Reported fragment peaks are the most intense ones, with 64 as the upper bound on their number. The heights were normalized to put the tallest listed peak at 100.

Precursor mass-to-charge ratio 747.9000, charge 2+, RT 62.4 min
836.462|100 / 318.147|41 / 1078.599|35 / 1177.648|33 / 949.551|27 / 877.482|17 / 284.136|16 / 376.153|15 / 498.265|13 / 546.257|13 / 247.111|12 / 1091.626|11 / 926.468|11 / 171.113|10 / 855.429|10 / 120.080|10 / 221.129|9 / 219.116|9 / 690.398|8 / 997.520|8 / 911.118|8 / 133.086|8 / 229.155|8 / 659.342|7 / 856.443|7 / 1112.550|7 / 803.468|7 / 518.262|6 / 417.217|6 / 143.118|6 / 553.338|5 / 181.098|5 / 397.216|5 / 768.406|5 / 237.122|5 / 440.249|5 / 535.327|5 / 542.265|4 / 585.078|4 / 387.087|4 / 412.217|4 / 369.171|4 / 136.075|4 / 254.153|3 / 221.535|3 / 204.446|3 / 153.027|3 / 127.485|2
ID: GIM[Oxidation]VELPQLTIHQ (0.99)
Calculated monoisotopic mass: 1493.7912 Da
Explained intensity: 65%
Protein's organism: Homo sapiens
Neutral mass: 1493.785 Da
Residues whose order the peaks leave open: G1-I2, P7-L9, H12-Q13
Peak labels:
- a2, 143.118
- b2, 171.113
- int. M[Oxidation]V-CO, 219.116
- int. M[Oxidation]V, 247.111
- y2, 284.136
- b3, 318.147
- int. M[Oxidation]VE, 376.153
- y3, 397.216
- b4, 417.217
- int. PQLT, 440.249
- y4, 498.265
- a5, 518.262
- b5, 546.257
- b6, 659.342
- y7, 836.462
- y8, 949.551
- y9, 1078.599
- y10, 1177.648

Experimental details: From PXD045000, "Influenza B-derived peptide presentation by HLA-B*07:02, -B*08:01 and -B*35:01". The sample was prepared from Homo sapiens. The sample: strain: C1R.B*07:02; material: B-lymphoblastoid cells; genotype: transfected with HLA-B*07:02; treatment: uninfected; extract: HLA class I peptides immunopurified with W6/32 antibody; fraction: pool 1. Keep in mind that nobody digested this sample with a protease before measuring it. Mass spectrometer used: Q Exactive.